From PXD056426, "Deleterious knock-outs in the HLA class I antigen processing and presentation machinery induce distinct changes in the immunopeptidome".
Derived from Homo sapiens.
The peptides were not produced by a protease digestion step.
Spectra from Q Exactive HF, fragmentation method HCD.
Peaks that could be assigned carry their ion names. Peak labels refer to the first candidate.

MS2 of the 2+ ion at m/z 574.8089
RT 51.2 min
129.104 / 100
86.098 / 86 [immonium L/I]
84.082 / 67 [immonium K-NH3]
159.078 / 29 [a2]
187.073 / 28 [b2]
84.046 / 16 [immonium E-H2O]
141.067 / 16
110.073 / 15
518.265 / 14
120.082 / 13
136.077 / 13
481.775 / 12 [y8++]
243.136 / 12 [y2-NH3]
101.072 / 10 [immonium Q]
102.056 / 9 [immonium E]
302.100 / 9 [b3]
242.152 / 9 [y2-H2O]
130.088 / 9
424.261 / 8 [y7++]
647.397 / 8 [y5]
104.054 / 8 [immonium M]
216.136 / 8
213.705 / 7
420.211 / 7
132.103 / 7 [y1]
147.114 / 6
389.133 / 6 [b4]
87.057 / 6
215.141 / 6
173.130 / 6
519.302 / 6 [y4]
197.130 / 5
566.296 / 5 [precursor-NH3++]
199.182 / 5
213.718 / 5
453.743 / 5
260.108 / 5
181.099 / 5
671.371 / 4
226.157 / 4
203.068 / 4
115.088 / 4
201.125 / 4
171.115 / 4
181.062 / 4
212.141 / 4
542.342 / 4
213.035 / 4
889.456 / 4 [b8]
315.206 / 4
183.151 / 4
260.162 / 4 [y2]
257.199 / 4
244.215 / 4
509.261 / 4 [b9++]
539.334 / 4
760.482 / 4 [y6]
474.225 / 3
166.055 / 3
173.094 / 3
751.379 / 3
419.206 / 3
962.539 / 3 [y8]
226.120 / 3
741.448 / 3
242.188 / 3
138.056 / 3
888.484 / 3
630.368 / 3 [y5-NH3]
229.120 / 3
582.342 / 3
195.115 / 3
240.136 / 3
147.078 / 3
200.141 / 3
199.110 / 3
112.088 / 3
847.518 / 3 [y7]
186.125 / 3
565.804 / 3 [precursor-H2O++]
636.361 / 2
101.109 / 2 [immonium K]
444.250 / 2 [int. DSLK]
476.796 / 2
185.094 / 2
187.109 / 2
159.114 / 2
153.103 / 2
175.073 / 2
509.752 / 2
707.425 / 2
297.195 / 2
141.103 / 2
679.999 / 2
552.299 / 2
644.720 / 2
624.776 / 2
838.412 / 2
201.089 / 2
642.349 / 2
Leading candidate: GEDSLKKMQL
Confidence in the match: 0.99
Modifications: none
Elemental formula: C48H85N13O17S
Monoisotopic mass: 1147.5907 Da
Precursor mass error: +10.9 ppm
Matched intensity: 47%
Source protein: KH domain-containing RNA-binding protein QKI (QKI, Q96PU8)
Residues whose order the peaks leave open: G1-E2, K7-M8